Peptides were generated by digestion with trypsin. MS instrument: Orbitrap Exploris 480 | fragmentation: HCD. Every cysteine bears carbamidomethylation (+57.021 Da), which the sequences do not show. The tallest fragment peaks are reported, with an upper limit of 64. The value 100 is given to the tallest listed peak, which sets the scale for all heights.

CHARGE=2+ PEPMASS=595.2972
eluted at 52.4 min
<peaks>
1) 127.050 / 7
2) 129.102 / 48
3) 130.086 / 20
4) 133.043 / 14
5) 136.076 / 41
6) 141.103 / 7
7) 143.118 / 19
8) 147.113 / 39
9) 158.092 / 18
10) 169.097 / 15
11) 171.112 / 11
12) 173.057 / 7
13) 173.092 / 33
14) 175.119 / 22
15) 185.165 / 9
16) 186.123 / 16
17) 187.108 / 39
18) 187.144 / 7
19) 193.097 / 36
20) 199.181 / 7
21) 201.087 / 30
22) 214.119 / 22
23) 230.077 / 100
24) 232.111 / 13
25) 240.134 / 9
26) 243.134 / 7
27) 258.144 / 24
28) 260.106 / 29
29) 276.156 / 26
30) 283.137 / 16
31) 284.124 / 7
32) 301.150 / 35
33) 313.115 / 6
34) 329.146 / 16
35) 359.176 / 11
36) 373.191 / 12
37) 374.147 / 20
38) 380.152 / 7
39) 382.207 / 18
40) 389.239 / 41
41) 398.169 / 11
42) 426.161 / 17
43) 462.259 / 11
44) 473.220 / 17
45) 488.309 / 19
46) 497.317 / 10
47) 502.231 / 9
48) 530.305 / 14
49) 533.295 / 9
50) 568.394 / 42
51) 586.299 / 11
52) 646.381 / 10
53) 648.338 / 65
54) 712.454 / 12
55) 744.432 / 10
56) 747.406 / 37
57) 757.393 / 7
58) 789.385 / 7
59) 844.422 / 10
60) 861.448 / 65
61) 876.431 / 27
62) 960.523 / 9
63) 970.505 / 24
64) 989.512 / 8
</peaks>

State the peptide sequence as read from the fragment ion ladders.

Precursor record: m/z 595.2972 | charge 2+ | neutral mass 1188.580 Da.

We read the y series from the C-terminus, starting from water plus a proton (19.018):
y1 147.113: +128.095 = K
y2 276.156: +129.043 = E
y3 389.239: +113.083 = L/I
y4 488.309: +99.070 = V
y5 648.338: +160.029 = C(+57.02)
y6 747.406: +99.068 = V
y7 861.448: +114.042 = N
y8 960.523: +99.075 = V
Interval from the last y ion to the full peptide (MH+): 229.06 = tentatively D + N, order unknown

b series read N-terminus first; origin at a proton (1.007):
b? 230.077: +229.070 = tentatively D + N, order unknown
b? 329.146: +99.069 = V

That gives {229.070}VNVCVLEK; these steps do not settle the rest. L = Leu or Ile.

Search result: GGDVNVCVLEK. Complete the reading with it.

Gap 229.070 -> GGD (229.070)
Total: 1188.581 Da calculated, 1188.580 Da from the precursor.

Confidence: 99%
Assigned peaks: 129.102 is y1-H2O, 130.086 is y1-NH3, 133.043 is imm(C(cam)), 147.113 is y1, 230.077 is b3, 258.144 is y2-H2O, 276.156 is y2, 301.150 is a4, 329.146 is b4, 359.176 is VCV internal, 373.191 is CVL internal, 374.147 is NVC internal, 389.239 is y3, 426.161 is b5-NH3, 473.220 is VNVC internal, 488.309 is y4, 502.231 is CVLE internal, 648.338 is y5, 747.406 is y6, 844.422 is y7-NH3, 861.448 is y7, 960.523 is y8